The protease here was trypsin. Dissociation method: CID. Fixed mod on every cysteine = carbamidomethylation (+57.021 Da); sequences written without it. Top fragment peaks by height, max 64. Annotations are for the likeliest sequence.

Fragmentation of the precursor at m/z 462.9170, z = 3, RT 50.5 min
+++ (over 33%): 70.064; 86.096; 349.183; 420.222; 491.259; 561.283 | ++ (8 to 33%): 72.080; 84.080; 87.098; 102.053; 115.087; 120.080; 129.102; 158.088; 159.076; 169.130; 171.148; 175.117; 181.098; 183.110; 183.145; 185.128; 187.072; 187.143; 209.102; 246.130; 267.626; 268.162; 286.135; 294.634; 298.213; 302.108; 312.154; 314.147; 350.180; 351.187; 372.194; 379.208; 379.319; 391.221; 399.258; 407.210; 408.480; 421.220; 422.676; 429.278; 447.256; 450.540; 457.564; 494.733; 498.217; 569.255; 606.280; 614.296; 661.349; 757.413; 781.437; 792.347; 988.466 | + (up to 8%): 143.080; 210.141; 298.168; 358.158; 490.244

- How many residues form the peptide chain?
  Residue count: 14.

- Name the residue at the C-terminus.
  Arginine (R).

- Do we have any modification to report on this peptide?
  The answer is no.

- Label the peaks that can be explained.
  175.117 y1 +R, 349.183 y3 +SS, 420.222 y4 +A, 491.259 y5 +A, 246.130 y5^2, 606.280 y6 +D, 792.347 y8 +DA, 988.466 y10 +PV, 494.733 y10^2, 185.128 b2 +LA, 298.213 b3 +L, 399.258 b4 +T, 781.437 b8, 115.087 internal AA-CO, 143.080 internal AA, 159.076 internal AS, 187.072 internal DA, 312.154 internal PVD, 498.217 internal PVDAD, 569.255 internal PVDADA, 70.064 imm P, 72.080 imm V, 86.096 imm L/I

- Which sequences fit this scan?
  LALTPVDADAASSR [99%]

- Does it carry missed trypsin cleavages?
  Count: 0.

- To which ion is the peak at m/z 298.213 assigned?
  m/z: 298.213 | Ion: b3 | Description: the first 3 residues (LAL), charge 1+

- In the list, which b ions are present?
  b2, b3, b4 and b8.